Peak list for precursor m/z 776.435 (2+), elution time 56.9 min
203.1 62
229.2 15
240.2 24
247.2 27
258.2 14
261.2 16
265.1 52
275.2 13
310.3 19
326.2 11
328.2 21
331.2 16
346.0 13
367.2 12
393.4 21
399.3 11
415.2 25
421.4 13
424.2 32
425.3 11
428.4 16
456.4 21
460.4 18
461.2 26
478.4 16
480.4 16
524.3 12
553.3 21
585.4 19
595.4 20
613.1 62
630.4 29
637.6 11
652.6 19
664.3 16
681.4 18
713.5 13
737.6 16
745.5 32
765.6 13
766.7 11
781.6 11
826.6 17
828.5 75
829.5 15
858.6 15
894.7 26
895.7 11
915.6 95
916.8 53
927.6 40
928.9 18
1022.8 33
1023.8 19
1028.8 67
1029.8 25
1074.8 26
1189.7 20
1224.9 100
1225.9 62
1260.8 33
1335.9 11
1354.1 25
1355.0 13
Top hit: VVEPVIGLDGIEKPS
Estimated confidence: 99%
Formula: C70H118N16O23 | Share of listed intensity explained: 47% | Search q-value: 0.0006 | Precursor neutral mass: 1550.855 Da | Specificity: one end was not made by the enzyme
Interpreted peaks:
203.1 62 y(2)
229.2 15 n/a
240.2 24 n/a
247.2 27 n/a
258.2 14 n/a
261.2 16 n/a
265.1 52 n/a
275.2 13 n/a
310.3 19 b(3)-H2O
326.2 11 n/a
328.2 21 b(3)
331.2 16 y(3)
346.0 13 n/a
367.2 12 n/a
393.4 21 n/a
399.3 11 n/a
415.2 25 n/a
421.4 13 n/a
424.2 32 n/a
425.3 11 n/a
428.4 16 n/a
456.4 21 n/a
460.4 18 y(4)
461.2 26 n/a
478.4 16 n/a
480.4 16 n/a
524.3 12 b(5)
553.3 21 n/a
585.4 19 n/a
595.4 20 n/a
613.1 62 y(12) 2+
630.4 29 y(6)
637.6 11 b(6)
652.6 19 n/a
664.3 16 n/a
681.4 18 n/a
713.5 13 n/a
737.6 16 n/a
745.5 32 y(7)
765.6 13 n/a
766.7 11 n/a
781.6 11 n/a
826.6 17 n/a
828.5 75 n/a
829.5 15 n/a
858.6 15 y(8)
894.7 26 n/a
895.7 11 n/a
915.6 95 y(9)
916.8 53 y(9) iso1
927.6 40 n/a
928.9 18 n/a
1022.8 33 n/a
1023.8 19 n/a
1028.8 67 y(10)
1029.8 25 y(10) iso1
1074.8 26 b(11)-H2O
1189.7 20 n/a
1224.9 100 y(12)
1225.9 62 y(12) iso1
1260.8 33 n/a
1335.9 11 y(13)-H2O
1354.1 25 y(13)
1355.0 13 y(13) iso1

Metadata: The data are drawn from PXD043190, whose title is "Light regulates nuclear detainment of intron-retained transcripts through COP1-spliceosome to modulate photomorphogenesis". The sample analysed here came from Arabidopsis thaliana. Experimental condition: genotype: DCS4 overexpression (Flag tag); treatment: immunoprecipitation bait DCS4 (Flag tag). Protease used: trypsin. Acquired on Orbitrap Fusion with HCD. Fragments were measured at unit resolution, so match them within 0.5 m/z.